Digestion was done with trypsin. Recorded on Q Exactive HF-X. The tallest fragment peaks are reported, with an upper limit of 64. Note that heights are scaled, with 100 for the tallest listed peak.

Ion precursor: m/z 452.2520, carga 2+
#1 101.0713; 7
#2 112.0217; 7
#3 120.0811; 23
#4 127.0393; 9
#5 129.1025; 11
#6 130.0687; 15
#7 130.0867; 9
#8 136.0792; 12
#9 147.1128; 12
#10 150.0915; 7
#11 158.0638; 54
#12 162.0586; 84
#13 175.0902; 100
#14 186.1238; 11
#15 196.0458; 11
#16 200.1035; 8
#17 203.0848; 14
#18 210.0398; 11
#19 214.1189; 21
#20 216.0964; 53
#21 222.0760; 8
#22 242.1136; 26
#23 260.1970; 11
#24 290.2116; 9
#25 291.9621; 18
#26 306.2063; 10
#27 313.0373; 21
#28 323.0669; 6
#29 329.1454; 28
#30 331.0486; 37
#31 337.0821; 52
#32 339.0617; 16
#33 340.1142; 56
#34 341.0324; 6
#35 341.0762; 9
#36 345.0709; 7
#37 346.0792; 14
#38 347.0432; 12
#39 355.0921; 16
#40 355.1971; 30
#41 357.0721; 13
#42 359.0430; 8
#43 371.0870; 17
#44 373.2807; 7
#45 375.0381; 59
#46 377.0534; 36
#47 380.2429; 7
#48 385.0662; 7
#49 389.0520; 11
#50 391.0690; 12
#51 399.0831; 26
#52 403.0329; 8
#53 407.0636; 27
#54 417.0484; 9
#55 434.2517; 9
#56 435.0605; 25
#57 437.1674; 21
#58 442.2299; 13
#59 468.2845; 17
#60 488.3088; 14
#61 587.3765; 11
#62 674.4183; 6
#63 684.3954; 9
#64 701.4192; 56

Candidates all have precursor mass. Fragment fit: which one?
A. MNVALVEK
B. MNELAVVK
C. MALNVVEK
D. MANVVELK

Candidate D, MANVVELK.

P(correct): 0.98
Matched peaks: 147.1128 is y1 | 260.1970 is y2 | 488.3088 is y4 | 587.3765 is y5 | 701.4192 is y6 | 203.0848 is b2 | 129.1025 is y1-H2O | 130.0867 is y1-NH3 | 684.3954 is y6-NH3 | 175.0902 is a2